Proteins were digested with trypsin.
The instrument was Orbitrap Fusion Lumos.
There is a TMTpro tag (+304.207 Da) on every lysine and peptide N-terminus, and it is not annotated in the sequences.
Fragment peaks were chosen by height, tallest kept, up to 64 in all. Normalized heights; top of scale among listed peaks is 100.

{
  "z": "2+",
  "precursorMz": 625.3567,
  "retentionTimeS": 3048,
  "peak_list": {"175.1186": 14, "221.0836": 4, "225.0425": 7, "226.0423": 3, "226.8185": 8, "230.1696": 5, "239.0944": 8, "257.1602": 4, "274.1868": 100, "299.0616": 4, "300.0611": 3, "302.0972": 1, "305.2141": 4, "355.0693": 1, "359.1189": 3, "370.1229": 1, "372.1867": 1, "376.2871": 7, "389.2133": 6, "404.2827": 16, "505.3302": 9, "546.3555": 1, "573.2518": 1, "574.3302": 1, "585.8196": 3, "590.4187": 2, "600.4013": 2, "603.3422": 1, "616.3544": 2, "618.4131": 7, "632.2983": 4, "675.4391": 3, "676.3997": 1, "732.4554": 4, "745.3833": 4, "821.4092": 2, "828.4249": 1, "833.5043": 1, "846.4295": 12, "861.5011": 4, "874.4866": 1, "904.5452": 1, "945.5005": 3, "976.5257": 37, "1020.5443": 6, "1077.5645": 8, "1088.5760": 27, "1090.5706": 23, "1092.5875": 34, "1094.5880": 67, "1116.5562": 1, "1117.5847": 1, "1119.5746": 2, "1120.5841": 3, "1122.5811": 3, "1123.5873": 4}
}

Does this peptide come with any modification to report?
Modifications to report: none.

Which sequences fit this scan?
{"VTLGGEDVR": "firm, 99%"}

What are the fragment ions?
y(1): 175.1186
y(2)-NH3: 257.1602
y(2): 274.1868
internal GED: 302.0972
intact tag: 305.2141
internal GGED: 359.1189
y(3)-NH3: 372.1867
a(1): 376.2871
y(3): 389.2133
b(1): 404.2827
b(2): 505.3302
a(3): 590.4187
b(3)-H2O: 600.4013
p-H2O^2+: 616.3544
b(3): 618.4131
y(6): 632.2983
b(4): 675.4391
b(5): 732.4554
y(7): 745.3833
y(8)-H2O: 828.4249
a(6): 833.5043
y(8): 846.4295
b(6): 861.5011
b(7): 976.5257

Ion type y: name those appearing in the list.
y1, y2, y3, y6, y7 and y8.